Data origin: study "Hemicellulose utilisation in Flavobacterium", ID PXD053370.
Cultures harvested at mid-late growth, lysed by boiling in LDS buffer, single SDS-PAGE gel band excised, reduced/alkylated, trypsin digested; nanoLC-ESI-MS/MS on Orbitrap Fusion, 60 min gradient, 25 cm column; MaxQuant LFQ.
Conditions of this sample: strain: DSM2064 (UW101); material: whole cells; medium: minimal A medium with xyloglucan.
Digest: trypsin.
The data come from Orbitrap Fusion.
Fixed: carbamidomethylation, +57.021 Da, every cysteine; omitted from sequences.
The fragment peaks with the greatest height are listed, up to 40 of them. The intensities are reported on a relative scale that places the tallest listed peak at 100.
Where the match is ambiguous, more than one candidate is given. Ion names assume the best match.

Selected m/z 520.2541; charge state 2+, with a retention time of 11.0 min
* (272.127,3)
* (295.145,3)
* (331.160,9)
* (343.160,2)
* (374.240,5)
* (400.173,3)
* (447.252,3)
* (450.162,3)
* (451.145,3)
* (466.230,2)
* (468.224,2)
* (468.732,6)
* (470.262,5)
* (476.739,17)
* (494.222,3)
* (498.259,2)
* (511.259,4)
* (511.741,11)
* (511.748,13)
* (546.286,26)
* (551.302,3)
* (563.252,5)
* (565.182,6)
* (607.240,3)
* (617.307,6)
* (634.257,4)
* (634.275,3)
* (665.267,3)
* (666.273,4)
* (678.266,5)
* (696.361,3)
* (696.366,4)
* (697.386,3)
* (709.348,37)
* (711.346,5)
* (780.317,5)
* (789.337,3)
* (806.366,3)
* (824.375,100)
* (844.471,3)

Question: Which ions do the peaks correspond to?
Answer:
b3: 331.160
internal DNI: 343.160
y3: 374.240
internal YGDN: 450.162
internal DYGD: 451.145
a4: 466.230
y8-NH3++: 468.224
y8++: 476.739
b4: 494.222
precursor-NH3++: 511.741
y5: 546.286
b6: 666.273
y6: 709.348
b7: 780.317
y7-H2O: 806.366
y7: 824.375

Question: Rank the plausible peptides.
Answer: {"SKDYGDNIK": 0.95}

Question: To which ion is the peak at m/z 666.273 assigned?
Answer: Assignment for m/z 666.273: b6, i.e. the first 6 residues (SKDYGD), charge 1+.